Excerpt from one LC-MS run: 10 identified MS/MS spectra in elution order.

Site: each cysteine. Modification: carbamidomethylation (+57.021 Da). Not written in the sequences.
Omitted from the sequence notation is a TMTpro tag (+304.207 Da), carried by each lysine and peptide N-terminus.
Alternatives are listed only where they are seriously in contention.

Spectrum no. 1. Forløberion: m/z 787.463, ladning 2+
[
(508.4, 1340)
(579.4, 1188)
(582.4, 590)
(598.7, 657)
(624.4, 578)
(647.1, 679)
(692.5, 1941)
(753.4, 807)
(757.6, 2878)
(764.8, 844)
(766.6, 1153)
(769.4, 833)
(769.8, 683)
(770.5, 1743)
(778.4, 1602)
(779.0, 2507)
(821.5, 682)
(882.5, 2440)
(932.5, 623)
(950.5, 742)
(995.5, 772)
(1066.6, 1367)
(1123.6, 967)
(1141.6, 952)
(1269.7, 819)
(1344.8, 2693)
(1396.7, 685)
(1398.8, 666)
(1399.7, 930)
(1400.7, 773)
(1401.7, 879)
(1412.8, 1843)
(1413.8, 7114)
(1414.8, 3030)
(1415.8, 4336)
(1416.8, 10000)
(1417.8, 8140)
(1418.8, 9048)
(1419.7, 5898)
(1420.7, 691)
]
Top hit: YREEIAGK
Match probability: 99%
Fragment ions: 508.4 y2, 579.4 y3, 624.4 b2, 692.5 y4, 753.4 b3, 778.4 precursor-H2O^2, 821.5 y5, 882.5 b4, 932.5 y6-H2O, 950.5 y6, 995.5 b5, 1066.6 b6, 1123.6 b7

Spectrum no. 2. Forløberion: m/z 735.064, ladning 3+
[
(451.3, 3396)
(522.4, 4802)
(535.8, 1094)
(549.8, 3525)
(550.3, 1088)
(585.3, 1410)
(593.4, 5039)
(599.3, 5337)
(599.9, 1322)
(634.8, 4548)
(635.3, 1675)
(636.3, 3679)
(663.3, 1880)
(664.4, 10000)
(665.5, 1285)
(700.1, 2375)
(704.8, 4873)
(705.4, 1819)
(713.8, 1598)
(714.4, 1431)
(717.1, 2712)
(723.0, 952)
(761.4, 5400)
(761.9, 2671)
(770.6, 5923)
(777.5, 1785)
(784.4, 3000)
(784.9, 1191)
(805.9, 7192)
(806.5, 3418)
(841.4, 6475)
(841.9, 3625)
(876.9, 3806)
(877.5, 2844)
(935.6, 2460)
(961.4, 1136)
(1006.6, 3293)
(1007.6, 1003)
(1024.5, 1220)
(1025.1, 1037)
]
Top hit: ESDHGMHVAGTIAAAK
Match probability: 99%
Fragment ions: 451.3 y1, 522.4 y2, 549.8 b7^2, 593.4 y3, 599.3 b8^2, 634.8 b9^2, 636.3 b3, 663.3 b10^2, 664.4 y4, 665.5 y4+i, 713.8 b11^2, 770.6 b12^2, 777.5 y5, 784.4 y13^2, 805.9 b13^2, 841.4 b14^2, 876.9 b15^2, 935.6 y7, 961.4 b6, 1006.6 y8, 1007.6 y8+i

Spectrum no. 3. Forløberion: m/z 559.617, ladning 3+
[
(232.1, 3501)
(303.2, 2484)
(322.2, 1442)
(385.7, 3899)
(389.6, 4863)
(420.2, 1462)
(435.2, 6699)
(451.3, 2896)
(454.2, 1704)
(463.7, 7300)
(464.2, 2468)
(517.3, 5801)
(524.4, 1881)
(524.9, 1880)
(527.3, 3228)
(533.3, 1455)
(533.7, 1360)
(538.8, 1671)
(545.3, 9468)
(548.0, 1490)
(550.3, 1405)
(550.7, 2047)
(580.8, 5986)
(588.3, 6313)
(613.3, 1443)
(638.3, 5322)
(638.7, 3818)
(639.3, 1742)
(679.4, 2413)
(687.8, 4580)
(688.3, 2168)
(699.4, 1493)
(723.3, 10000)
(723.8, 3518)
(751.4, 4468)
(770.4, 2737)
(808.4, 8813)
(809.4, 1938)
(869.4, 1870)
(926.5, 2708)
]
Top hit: AAYCVGYADVAGR
Match probability: 99%
Fragment ions: 232.1 y2, 303.2 y3, 454.2 y9^2, 463.7 b6^2, 517.3 y5, 545.3 b7^2, 580.8 b8^2, 588.3 y6, 638.3 b9^2, 687.8 b10^2, 723.3 b11^2, 751.4 y7, 770.4 b4, 808.4 y8, 809.4 y8+i, 869.4 b5, 926.5 b6

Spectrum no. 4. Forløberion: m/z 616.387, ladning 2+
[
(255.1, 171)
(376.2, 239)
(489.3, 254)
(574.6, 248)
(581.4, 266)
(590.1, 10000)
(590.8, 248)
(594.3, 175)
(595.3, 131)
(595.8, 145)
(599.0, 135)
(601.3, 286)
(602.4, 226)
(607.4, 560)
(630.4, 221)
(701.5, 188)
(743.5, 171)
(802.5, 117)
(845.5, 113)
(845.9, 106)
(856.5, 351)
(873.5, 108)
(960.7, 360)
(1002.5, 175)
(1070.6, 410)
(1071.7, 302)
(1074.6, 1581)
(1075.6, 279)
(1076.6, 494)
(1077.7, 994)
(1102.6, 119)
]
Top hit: ALIVTASPR
Match probability: 90%
Fragment ions: 376.2 b1, 489.3 b2, 602.4 b3, 607.4 precursor-H2O^2, 630.4 y6, 701.5 b4, 802.5 b5, 856.5 y8, 960.7 b7

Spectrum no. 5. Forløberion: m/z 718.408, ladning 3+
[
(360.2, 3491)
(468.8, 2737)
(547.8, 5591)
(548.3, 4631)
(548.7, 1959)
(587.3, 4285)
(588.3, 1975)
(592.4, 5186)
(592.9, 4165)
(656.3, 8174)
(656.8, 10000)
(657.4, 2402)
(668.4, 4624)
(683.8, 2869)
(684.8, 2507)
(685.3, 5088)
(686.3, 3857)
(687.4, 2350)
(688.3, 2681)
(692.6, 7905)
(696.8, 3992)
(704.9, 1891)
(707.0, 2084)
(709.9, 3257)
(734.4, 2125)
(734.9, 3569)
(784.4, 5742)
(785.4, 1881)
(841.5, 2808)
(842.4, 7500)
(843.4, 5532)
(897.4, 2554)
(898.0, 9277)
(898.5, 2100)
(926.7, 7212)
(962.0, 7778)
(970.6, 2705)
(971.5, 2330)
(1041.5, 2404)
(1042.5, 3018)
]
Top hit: AVHAASLSAAQGVVNIGAGR
Match probability: 99%
Fragment ions: 360.2 y4, 587.3 y6, 588.3 y6+i, 592.4 b10^2, 656.3 b11^2, 668.4 y7-H2O, 685.3 b12^2, 734.9 b13^2, 784.4 b14^2, 785.4 y8, 841.5 b6, 842.4 y9, 898.0 b16^2, 962.0 b18^2, 970.6 y10, 1041.5 y11 or b8

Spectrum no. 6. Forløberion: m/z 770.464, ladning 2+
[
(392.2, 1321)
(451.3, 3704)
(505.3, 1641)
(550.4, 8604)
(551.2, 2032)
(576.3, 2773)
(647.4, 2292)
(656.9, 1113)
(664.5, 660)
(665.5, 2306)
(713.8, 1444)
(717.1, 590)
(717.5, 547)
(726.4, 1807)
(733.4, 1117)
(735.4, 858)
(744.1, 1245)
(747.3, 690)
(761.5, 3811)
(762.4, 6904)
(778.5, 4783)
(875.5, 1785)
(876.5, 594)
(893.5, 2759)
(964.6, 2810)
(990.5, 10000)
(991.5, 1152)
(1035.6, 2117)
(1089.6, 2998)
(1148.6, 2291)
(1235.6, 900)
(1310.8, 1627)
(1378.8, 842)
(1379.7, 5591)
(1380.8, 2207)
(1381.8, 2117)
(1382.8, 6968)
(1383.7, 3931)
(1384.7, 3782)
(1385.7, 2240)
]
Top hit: SLAADLDVK
Match probability: 99%
Fragment ions: 392.2 b1, 451.3 y1, 505.3 b2, 550.4 y2, 551.2 y2+i, 576.3 b3, 647.4 b4, 665.5 y3, 761.5 precursor-H2O^2, 762.4 b5, 778.5 y4, 875.5 b6, 893.5 y5, 964.6 y6, 990.5 b7, 991.5 b7+i, 1035.6 y7, 1089.6 b8, 1148.6 y8

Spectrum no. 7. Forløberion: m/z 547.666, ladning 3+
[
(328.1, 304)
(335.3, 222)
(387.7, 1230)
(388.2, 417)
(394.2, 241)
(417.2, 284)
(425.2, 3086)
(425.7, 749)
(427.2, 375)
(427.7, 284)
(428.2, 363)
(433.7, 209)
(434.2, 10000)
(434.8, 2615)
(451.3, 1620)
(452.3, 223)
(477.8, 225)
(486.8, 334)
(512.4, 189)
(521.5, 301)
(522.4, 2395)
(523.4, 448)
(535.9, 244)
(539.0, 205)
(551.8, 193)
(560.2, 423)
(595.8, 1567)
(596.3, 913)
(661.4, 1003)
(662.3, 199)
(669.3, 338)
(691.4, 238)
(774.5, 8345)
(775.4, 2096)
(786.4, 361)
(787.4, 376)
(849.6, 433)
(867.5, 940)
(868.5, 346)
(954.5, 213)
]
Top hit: ENLIPTFAK
Match probability: 99%
Fragment ions: 335.3 y3^2, 387.7 b4^2, 425.2 y5-H2O^2, 427.2 b5-H2O^2, 434.8 y5^2, 451.3 y1, 452.3 y1+i, 477.8 b6-H2O^2, 486.8 b6^2, 522.4 y2, 523.4 y2+i, 596.3 b8^2, 661.4 b3, 662.3 b3+i, 669.3 y3, 774.5 b4, 775.4 b4+i, 867.5 y5, 868.5 y5+i

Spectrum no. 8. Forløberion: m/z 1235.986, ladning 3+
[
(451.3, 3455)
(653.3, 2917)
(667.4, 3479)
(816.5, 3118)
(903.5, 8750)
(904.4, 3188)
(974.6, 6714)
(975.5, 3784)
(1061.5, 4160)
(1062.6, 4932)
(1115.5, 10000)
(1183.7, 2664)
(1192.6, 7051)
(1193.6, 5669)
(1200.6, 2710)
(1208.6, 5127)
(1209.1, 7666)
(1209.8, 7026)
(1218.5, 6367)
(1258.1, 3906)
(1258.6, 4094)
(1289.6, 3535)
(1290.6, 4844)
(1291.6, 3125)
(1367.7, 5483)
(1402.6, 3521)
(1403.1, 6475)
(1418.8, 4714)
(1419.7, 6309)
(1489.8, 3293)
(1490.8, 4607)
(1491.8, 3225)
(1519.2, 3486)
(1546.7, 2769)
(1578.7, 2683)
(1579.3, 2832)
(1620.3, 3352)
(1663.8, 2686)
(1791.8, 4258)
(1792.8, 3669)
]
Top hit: SGIITDAVDLEAGDEGPVATQAVFAASYTTK
Match probability: 90%
Fragment ions: 451.3 y1, 653.3 y3, 816.5 y4, 903.5 y5, 904.4 y5+i, 974.6 y6, 975.5 y6+i, 1061.5 b8, 1192.6 y8, 1193.6 y8+i, 1200.6 y21-NH3^2 or y21-H2O^2, 1208.6 b22^2, 1209.1 y21^2, 1258.1 b23^2, 1289.6 b10, 1402.6 b26^2, 1418.8 b11, 1489.8 b12, 1490.8 y11, 1491.8 y11+i, 1546.7 b13

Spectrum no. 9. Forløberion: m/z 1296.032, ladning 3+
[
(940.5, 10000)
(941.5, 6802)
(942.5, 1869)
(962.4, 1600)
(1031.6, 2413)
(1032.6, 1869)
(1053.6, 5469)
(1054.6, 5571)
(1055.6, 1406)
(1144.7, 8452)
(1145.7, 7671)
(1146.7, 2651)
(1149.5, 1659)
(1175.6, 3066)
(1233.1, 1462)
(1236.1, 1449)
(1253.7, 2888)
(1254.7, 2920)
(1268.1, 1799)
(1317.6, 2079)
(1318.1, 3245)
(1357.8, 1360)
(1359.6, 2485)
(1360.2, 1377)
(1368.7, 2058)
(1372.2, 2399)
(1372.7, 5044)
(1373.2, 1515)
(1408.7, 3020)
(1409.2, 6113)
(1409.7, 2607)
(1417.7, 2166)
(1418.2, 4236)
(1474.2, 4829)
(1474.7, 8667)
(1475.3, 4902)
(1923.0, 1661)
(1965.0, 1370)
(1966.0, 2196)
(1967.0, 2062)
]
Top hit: ELANWLIPDWELHPESVEAVTVLPSFASK
Match probability: 90%
Fragment ions: 940.5 y6, 941.5 y6+i, 1031.6 b6, 1032.6 b6+i, 1053.6 y7, 1144.7 b7, 1145.7 b7+i, 1253.7 y9, 1268.1 b19^2, 1317.6 b20^2, 1372.2 y22^2, 1417.7 b22^2, 1474.2 b23^2, 1965.0 y16

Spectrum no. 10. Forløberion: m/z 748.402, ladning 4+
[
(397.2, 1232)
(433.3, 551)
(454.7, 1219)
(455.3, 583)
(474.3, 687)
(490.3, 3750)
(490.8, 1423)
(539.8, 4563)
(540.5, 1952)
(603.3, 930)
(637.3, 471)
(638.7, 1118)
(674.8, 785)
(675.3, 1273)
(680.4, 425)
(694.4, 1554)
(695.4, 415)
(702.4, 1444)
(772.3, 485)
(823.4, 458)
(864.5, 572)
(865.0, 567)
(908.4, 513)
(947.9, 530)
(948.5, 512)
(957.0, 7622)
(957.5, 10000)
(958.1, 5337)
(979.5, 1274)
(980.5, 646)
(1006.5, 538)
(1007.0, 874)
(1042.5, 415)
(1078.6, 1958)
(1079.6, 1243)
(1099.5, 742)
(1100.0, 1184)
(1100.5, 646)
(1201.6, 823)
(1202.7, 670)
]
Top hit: QFGGVDAVPIALATTDADEIVETVVR
Match probability: 90%
Fragment ions: 397.2 b5^2, 433.3 b1, 454.7 b6^2, 474.3 y4, 490.3 b7^2, 539.8 b8^2, 603.3 y5, 637.3 b3, 680.4 b11^2, 694.4 b4, 695.4 b4+i, 702.4 y6, 864.5 b15-H2O^2, 957.0 y18^2, 979.5 b7, 980.5 b7+i, 1007.0 y19^2, 1078.6 b8, 1079.6 b8+i, 1100.0 y21^2

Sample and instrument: The sample comes from Streptomyces formicae. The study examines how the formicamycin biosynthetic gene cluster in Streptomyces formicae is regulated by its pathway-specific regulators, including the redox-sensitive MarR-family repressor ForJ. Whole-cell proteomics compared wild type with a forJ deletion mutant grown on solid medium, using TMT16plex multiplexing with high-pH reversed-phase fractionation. Recorded for this sample: material: whole-cell biomass; medium: SFM agar; time: 5 days growth. Proteins were proteolysed with trypsin. MS2 spectra: CID, acquired on Orbitrap Eclipse. Fragment tolerance: 0.5 m/z.